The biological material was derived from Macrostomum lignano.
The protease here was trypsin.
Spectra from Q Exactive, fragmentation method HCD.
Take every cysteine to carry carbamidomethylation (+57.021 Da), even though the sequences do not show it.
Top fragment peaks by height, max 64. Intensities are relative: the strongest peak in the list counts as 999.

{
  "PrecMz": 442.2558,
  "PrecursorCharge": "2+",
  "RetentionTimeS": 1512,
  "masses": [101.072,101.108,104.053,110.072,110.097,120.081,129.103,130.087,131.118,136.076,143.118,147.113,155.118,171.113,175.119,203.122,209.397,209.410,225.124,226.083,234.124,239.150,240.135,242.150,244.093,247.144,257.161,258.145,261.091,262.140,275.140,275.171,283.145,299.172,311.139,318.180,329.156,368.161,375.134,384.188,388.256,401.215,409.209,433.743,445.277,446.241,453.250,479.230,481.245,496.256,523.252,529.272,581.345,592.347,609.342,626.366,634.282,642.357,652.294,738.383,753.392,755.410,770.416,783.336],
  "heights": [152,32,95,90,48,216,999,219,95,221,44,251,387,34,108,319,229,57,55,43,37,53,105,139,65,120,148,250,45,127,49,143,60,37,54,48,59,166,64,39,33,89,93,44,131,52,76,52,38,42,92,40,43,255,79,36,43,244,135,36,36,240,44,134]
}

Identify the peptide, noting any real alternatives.
KYFGIQK
ID confidence: 99%

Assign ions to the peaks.
101.072 = immonium Q; 101.108 = a1; 120.081 = immonium F; 129.103 = y1-H2O; 130.087 = y1-NH3; 136.076 = immonium Y; 147.113 = y1; 257.161 = y2-H2O; 258.145 = y2-NH3; 275.140 = b2-NH3; 275.171 = y2; 299.172 = int GIQ; 318.180 = int FGI; 368.161 = int YFG; 388.256 = y3; 433.743 = precursor-NH3++; 445.277 = y4; 446.241 = int FGIQ; 479.230 = b4-NH3; 481.245 = int YFGI; 496.256 = b4; 581.345 = a5; 592.347 = y5; 609.342 = b5; 738.383 = y6-NH3; 755.410 = y6